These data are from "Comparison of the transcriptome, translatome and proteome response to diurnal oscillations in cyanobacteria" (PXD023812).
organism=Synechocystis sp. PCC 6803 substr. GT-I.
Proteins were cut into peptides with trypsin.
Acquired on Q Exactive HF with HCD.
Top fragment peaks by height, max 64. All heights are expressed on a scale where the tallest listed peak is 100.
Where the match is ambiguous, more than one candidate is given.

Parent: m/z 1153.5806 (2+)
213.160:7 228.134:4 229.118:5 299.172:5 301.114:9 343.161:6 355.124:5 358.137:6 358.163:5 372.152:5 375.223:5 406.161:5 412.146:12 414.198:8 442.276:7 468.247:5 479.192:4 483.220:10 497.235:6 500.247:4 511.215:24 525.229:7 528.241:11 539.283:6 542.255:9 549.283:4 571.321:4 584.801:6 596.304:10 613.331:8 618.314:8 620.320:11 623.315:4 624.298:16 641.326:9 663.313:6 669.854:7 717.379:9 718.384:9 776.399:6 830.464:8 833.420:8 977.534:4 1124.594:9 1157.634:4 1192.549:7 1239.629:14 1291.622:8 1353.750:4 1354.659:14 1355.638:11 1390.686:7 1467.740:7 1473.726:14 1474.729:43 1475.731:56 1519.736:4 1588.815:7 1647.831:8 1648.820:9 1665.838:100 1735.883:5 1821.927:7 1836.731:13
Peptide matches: {"IANDAGVPTLN[Deamidated]DFFNLEVVEK": "very strong, 98%"}
PTMs: deamidation on N11; Matched intensity: 45%; Backbone bonds with an ion: 12 of 20; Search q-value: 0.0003; Neutral mass: 2305.147 Da; Order not shown by the fragments: I1-N3, P8-T9, N15-V18, V19-K21
Assigned peaks: 375.223 = y3 | 830.464 = y7 | 977.534 = y8 | 1124.594 = y9 | 1239.629 = y10 | 620.320 = y10^2 | 1354.659 = y11 | 1467.740 = y12 | 1665.838 = y14 | 833.420 = y14^2 | 1821.927 = y16 | 299.172 = b3 | 414.198 = b4 | 542.255 = b6 | 641.326 = b7 | 1647.831 = y14-18 | 1648.820 = y14-17 | 525.229 = b6-17 | 623.315 = b7-18 | 624.298 = b7-17 | 613.331 = a7 | 228.134 = internal-AGV | 301.114 = internal-AND | 343.161 = internal-DAGV | 358.137 = internal-NDAG | 372.152 = internal-ANDA